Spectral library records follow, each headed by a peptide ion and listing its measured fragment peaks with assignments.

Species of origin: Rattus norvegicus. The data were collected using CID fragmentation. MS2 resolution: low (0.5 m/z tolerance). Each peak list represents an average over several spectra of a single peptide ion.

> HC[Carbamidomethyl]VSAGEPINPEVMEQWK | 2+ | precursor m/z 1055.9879
298.10; 2 b2 / 379.10; 6 b3-H2O / 397.20; 4 / 443.30; 3 / 444.30; 3 / 466.10; 2 b4-H2O / 484.20; 2 b4 / 537.40; 4 / 555.30; 7 / 586.40; 4 /
590.40; 4 / 596.30; 2 / 604.30; 2 / 612.30; 5 / 632.40; 3 / 642.20; 4 / 650.30; 3 / 696.20; 4 / 713.30; 6 / 714.50; 5 /
721.20; 16 y5 / 722.50; 4 / 723.40; 11 / 724.30; 4 / 741.30; 43 b7 / 742.30; 13 b7 M+1 / 820.30; 8 / 821.50; 4 / 900.40; 6 / 901.30; 2 /
918.50; 5 / 923.40; 3 / 928.50; 4 / 929.60; 2 / 932.80; 3 / 934.00; 4 / 949.40; 2 y7 / 950.60; 3 / 951.30; 17 b9 / 952.40; 9 b9 M+1 /
953.60; 3 / 966.10; 3 / 974.30; 3 / 977.40; 2 / 982.80; 5 / 987.80; 3 / 993.60; 2 / 994.40; 4 / 1001.70; 26 / 1002.60; 17 /
1003.60; 16 / 1010.60; 5 / 1011.50; 5 / 1012.80; 3 / 1013.70; 2 / 1020.10; 5 / 1024.40; 5 / 1028.40; 7 y8-H2O / 1029.40; 8 y8-NH3 / 1030.50; 5 y8-NH3 M+1 /
1031.40; 2 / 1033.10; 9 / 1034.60; 4 / 1037.30; 18 a10 / 1038.50; 26 / 1039.70; 9 / 1042.90; 2 / 1046.40; 17 y8 / 1047.60; 3 y8 M+1 / 1143.30; 4 y9-NH3 /
1160.40; 27 y9 / 1161.50; 10 y9 M+1 / 1273.50; 3 / 1274.70; 3 / 1291.60; 7 / 1353.80; 4 / 1370.50; 100 y11 / 1371.60; 49 y11 M+1 / 1372.60; 13 / 1373.60; 4 /
1390.50; 17 b13 / 1391.50; 10 b13 M+1 / 1499.70; 6 y12 / 1500.60; 4 y12 M+1 / 1521.50; 6 b14 / 1522.60; 6 b14 M+1 / 1556.60; 21 y13 / 1557.60; 12 y13 M+1 / 1627.70; 8 y14 / 1628.70; 4 y14 M+1 /
1650.50; 8 b15 / 1651.60; 6 b15 M+1 / 1696.40; 3 / 1714.60; 20 y15 / 1715.80; 9 / 1778.80; 3 b16 / 1779.80; 4 b16 M+1 / 1813.70; 13 y16 / 1814.80; 14 y16 M+1 / 1816.00; 3
How sure: confident

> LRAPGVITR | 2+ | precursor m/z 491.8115
157.40; 2 / 158.20; 4 y1-NH3 / 175.20; 22 y1 / 183.20; 4 / 210.10; 2 / 211.20; 9 / 215.30; 2 / 236.30; 2 / 253.30; 44 b2-NH3 / 254.30; 6 /
259.30; 8 y2-NH3 / 270.30; 31 b2 / 271.30; 3 / 276.40; 4 / 301.30; 6 / 302.10; 3 / 307.40; 5 / 311.80; 12 / 312.60; 2 / 313.30; 5 a3 /
321.80; 5 / 322.50; 2 / 324.40; 6 / 325.30; 2 / 340.60; 6 / 341.30; 9 b3 / 354.50; 3 / 369.80; 6 / 372.40; 4 / 389.40; 6 y3 /
390.90; 3 / 404.90; 5 / 405.90; 4 / 409.80; 2 / 419.40; 2 / 422.40; 5 / 427.10; 10 / 428.00; 3 / 435.60; 14 y8^2+ / 436.60; 2 /
446.60; 2 / 451.90; 3 / 452.80; 3 / 453.70; 2 / 461.20; 8 / 462.40; 4 / 463.30; 3 / 464.00; 7 / 465.70; 3 / 467.40; 2 /
470.10; 24 / 471.10; 7 / 473.50; 4 / 474.40; 21 / 475.10; 11 / 476.30; 4 / 478.20; 2 / 479.30; 3 / 481.70; 12 / 483.20; 51 precursor-H2O^2+ /
484.10; 31 / 485.20; 7 / 545.50; 8 y5 / 566.50; 4 / 577.40; 3 b6-NH3 / 594.50; 25 b6 / 595.40; 8 b6 M+1 / 607.90; 3 / 642.50; 61 y6 / 643.50; 21 y6 M+1 /
644.50; 5 / 675.00; 4 / 679.60; 15 / 680.50; 11 / 681.50; 2 / 695.50; 7 y7-H2O / 696.50; 5 / 707.50; 34 b7 / 708.50; 10 b7 M+1 / 709.60; 3 /
713.50; 100 y7 / 714.50; 32 y7 M+1 / 715.50; 8 / 742.50; 3 / 764.60; 12 / 765.60; 5 / 780.50; 4 / 790.50; 10 b8-H2O / 791.70; 6 / 792.60; 3 /
808.50; 24 b8 / 809.50; 9 b8 M+1 / 810.70; 4 / 811.60; 2 / 825.60; 4 / 826.60; 6 / 827.60; 3 / 843.70; 5 / 844.60; 2 / 852.60; 4 y8-NH3
How sure: confident

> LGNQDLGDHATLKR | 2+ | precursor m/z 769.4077
303.30; 2 y2 / 394.30; 2 / 416.30; 3 y3 / 440.30; 2 / 456.30; 2 / 476.30; 3 / 493.20; 2 / 494.30; 4 / 506.00; 3 / 510.40; 3 /
511.30; 4 / 517.40; 9 y4 / 528.30; 12 b5 / 529.40; 2 b5 M+1 / 550.40; 4 / 551.40; 4 / 557.30; 2 / 568.40; 14 / 569.40; 9 / 588.50; 9 y5 /
589.40; 2 y5 M+1 / 595.40; 2 / 604.30; 2 / 609.70; 2 / 618.70; 5 / 622.40; 3 / 623.30; 4 b6-H2O / 624.40; 4 b6-NH3 / 627.40; 3 / 641.40; 6 b6 /
642.40; 2 b6 M+1 / 654.20; 2 / 656.30; 3 / 657.70; 3 / 665.40; 2 / 666.70; 3 / 667.20; 2 / 675.40; 3 / 676.00; 5 / 681.50; 3 /
682.50; 2 / 684.60; 10 y12^2+ / 692.80; 2 / 696.50; 2 / 699.40; 2 / 704.10; 4 / 705.30; 3 / 706.00; 2 / 707.50; 3 y6-H2O / 708.40; 3 /
713.10; 7 / 716.40; 3 / 717.50; 2 / 723.60; 4 / 725.40; 96 y6 / 726.50; 20 y6 M+1 / 729.70; 3 / 730.40; 3 / 733.40; 2 / 734.30; 3 /
738.60; 16 / 739.60; 5 / 741.50; 3 / 742.80; 4 / 743.60; 3 / 747.30; 2 / 750.40; 13 / 751.70; 40 / 752.40; 16 / 753.30; 3 /
757.60; 2 / 760.70; 100 precursor-H2O^2+ / 761.50; 4 / 778.40; 3 / 795.30; 6 b8-H2O / 796.30; 10 b8-NH3 / 797.40; 2 b8-NH3 M+1 / 813.30; 25 b8 / 814.40; 5 b8 M+1 / 840.40; 5 y7 /
879.50; 3 y8-H2O / 897.50; 23 y8 / 898.60; 5 y8 M+1 / 950.40; 6 b9 / 992.50; 5 y9-H2O / 993.60; 3 / 1010.50; 31 y9 / 1011.60; 9 y9 M+1 / 1021.50; 7 b10 / 1107.60; 2 y10-H2O /
1122.50; 4 b11 / 1125.60; 10 y10 / 1126.60; 3 y10 M+1 / 1217.50; 3 b12-H2O / 1235.50; 6 / 1236.60; 3 / 1345.60; 4 b13-H2O / 1346.60; 3 / 1363.60; 12 b13 / 1364.60; 5 b13 M+1
How sure: confident

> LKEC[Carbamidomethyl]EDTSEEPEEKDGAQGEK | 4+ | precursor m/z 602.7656
388.30; 3 / 390.80; 2 / 396.70; 16 y11^3+ / 397.30; 2 / 415.70; 2 / 416.70; 2 / 427.50; 2 / 429.70; 3 / 438.90; 6 / 439.70; 2 /
464.50; 3 / 472.50; 4 / 473.20; 5 / 473.90; 2 / 476.70; 2 / 481.40; 8 y9^2+ / 482.40; 5 / 483.00; 2 / 505.90; 2 / 511.80; 8 y14^3+ /
512.60; 2 / 519.50; 1 / 524.20; 2 / 528.70; 2 / 529.10; 4 / 530.30; 2 / 531.30; 2 / 533.60; 2 / 537.80; 5 / 538.80; 3 /
539.30; 3 / 545.40; 5 / 546.50; 5 / 547.90; 2 / 553.60; 2 / 557.40; 2 / 561.00; 2 / 563.40; 2 / 567.10; 2 / 568.30; 2 /
569.90; 1 / 570.40; 2 / 572.10; 3 / 575.40; 2 / 576.20; 2 / 577.80; 3 / 578.90; 2 / 579.90; 2 / 581.20; 3 / 582.90; 3 /
583.60; 3 / 585.50; 8 / 586.30; 2 / 587.60; 8 / 588.20; 4 / 589.50; 18 y6 / 590.00; 8 / 590.90; 3 / 591.50; 5 / 594.10; 100 y11^2+ /
594.90; 19 / 595.50; 4 / 650.00; 11 y12-H2O^2+ or b17^3+ / 651.00; 3 / 659.00; 21 y12^2+ / 660.00; 4 / 661.40; 1 / 704.20; 2 / 705.40; 4 / 706.60; 4 /
711.30; 7 / 712.10; 2 / 714.60; 7 / 715.50; 5 / 716.00; 2 / 717.10; 5 / 723.50; 34 y13^2+ / 724.40; 6 / 748.40; 2 / 749.60; 2 /
757.70; 6 / 758.30; 3 / 760.00; 3 / 763.20; 2 / 766.20; 7 / 766.80; 32 y14^2+ / 767.50; 19 / 768.00; 7 / 775.40; 4 b6 / 793.90; 3 /
803.20; 3 / 814.40; 2 / 817.50; 12 y15^2+ / 818.20; 3 / 835.10; 1 / 866.10; 2 / 875.00; 4 / 876.30; 4 b7 / 877.50; 2 / 963.30; 2
How sure: confident